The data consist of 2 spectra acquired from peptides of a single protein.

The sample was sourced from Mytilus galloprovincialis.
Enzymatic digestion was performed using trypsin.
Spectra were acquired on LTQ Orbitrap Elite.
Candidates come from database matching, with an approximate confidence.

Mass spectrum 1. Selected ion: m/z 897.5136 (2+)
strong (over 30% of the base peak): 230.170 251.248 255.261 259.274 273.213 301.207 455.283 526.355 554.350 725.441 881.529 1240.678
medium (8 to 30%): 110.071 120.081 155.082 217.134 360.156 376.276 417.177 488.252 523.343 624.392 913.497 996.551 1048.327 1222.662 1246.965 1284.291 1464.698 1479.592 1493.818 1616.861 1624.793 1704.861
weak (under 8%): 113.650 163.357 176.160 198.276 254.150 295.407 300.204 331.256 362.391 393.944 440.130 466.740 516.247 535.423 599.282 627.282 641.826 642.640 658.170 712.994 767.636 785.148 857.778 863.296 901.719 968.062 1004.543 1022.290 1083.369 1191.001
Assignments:
- y1, 376.276
- y2, 523.343
- y3, 624.392
- y4, 725.441
- y6, 881.529
- y7, 996.551
- y9, 1240.678
- y12, 1493.818
- b1, 301.207
- b3, 455.283
- b4, 554.350
- b7, 913.497
- y9-H2O, 1222.662
- a1, 273.213
- a4, 526.355
- internal PGV, 254.150
- internal PFD, 360.156
- internal PFDG, 417.177
- internal PFDGV, 516.247
- Imm-F, 120.081
- cleaved tag, 230.170
Candidates: {"[+229.1629]-APGVPFDGVTTFK[+229.1629]": "very strong"}

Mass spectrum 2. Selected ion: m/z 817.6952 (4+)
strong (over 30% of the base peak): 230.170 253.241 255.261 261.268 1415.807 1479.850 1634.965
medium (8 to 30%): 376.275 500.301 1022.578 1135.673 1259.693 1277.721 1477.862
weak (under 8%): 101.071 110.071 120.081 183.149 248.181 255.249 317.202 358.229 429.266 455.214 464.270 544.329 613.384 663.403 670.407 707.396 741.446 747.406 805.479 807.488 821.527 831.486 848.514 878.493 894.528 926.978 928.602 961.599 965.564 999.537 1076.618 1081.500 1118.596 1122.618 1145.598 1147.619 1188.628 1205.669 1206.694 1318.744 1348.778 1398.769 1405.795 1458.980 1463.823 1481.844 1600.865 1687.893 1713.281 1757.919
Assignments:
- y1, 376.275
- y5, 848.514
- y6, 961.599
- y7, 1076.618
- y8, 1205.669
- y9, 1318.744
- y10, 1415.807
- y12, 1600.865
- y13, 1687.893
- b1, 317.202
- b2, 464.270
- b3, 821.527
- b9++, 747.406
- b13++, 926.978
- y5-NH3, 831.486
- y8-NH3, 1188.628
- y10-NH3, 1398.769
- y14-NH3, 1757.919
- Imm-Q, 101.071
- Imm-F, 120.081
- cleaved tag, 230.170
Candidates: {"[+229.1629]-SFK[+229.1629]PDNQAFSSGQPLEDLTTNRK[+229.1629]": "very strong"}

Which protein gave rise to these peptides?
Uncharacterized protein (MGAL_10B021404, A0A8B6H4Z9).

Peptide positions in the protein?
APGVPFDGVTTFK (225-237), SFKPDNQAFSSGQPLEDLTTNRK (250-272).

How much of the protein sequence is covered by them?
Sequence coverage: 36/449 residues, 8%.